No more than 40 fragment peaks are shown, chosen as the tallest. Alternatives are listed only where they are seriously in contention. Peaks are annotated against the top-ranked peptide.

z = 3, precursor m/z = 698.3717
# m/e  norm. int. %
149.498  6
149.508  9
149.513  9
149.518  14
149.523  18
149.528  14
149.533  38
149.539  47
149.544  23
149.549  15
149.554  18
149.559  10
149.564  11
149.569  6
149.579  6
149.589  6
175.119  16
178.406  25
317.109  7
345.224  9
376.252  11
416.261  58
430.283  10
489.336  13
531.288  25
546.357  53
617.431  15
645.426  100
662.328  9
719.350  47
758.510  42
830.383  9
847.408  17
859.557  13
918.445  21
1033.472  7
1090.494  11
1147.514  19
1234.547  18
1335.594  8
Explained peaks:
- 175.12: y1
- 345.22: y3
- 416.26: y4
- 531.29: y5
- 662.33: y6
- 719.35: y7
- 847.41: y8
- 918.45: y9
- 1033.47: y10
- 1090.49: y11
- 1147.51: y12
- 1234.55: y13
- 1335.59: y14
- 376.25: b1
- 489.34: b2
- 546.36: b3
- 645.43: b4
- 758.51: b5
- 859.56: b6
- 830.38: y8-NH3
- 617.43: a4
- 317.11: int. SGGD
Candidates:
  [+304.2071]-AIGVLTSGGDAQGMN[+0.9840]AAVR [99%]
Mods: a TMTpro tag on the N-terminus and deamidation on N15 | Theoretical neutral mass: 2092.0907 Da | Share of listed intensity explained: 65% | Bond coverage: 17 of 18 | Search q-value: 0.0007 | Neutral mass: 2092.093 Da

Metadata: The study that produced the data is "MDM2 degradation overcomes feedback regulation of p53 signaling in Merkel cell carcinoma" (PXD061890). Species sampled: Homo sapiens. Protease: trypsin. MS/MS on Orbitrap Fusion Lumos, fragmentation by HCD.